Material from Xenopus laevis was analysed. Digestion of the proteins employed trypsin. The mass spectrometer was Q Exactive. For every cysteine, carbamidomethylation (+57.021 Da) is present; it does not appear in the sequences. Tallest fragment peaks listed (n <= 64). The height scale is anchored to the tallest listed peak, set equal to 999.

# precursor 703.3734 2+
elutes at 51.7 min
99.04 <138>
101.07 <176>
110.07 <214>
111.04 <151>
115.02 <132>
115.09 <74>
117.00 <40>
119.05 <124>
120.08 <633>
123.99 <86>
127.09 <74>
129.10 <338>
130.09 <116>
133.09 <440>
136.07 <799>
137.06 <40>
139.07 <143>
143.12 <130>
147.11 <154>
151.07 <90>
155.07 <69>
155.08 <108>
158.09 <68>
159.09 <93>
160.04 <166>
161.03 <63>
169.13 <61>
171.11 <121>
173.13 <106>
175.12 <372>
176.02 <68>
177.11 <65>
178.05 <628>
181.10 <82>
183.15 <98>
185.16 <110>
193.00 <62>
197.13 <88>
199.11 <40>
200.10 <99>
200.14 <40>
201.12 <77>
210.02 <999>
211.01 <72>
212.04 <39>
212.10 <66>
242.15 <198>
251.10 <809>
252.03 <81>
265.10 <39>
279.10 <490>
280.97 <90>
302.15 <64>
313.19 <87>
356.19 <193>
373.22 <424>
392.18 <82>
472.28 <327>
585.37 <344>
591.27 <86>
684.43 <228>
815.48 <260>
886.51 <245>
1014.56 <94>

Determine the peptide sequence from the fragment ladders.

The neutral mass of the precursor (m/z 703.3734, 2+) is 1404.732 Da.

y ions in order from the C-terminus, measured from water plus a proton (19.018):
y1 175.12: +156.10 = R
y3 373.22: +198.10 = possibly P + T
y4 472.28: +99.06 = V
y5 585.37: +113.09 = L/I
y6 684.43: +99.06 = V
y7 815.48: +131.05 = M
y8 886.51: +71.03 = A
Between the last y ion and the whole peptide (MH+): 519.23 = a gap that this step does not resolve

b series | from N-terminus | start H+ (1.007):
b2 279.10: +278.09 = possibly D + Y, or F + M, or M + M(+15.99)
b3 392.18: +113.08 = L/I
b5 591.27: +199.09 = possibly A + Q

Across the two ladders, b 392.18 to the complement of y 886.51: 128.06 = Q

That gives <278.09>LQAMVLV<198.10>R; these steps do not settle the rest. Read L as L or I.

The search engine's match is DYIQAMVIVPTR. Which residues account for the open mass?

Gap 278.09 -> DY (278.090)
Gap 198.10 -> PT (198.100)
The peptide's calculated mass is 1404.744 Da.

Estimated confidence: 0.99
Identified fragments: 101.07 = imm Q; 136.07 = imm Y; 158.09 = y1-17; 175.12 = y1; 251.10 = a2; 279.10 = b2; 302.15 = int. AMV; 313.19 = int. IQA; 356.19 = y3-17; 373.22 = y3; 392.18 = b3; 472.28 = y4; 585.37 = y5; 591.27 = b5; 684.43 = y6; 815.48 = y7; 886.51 = y8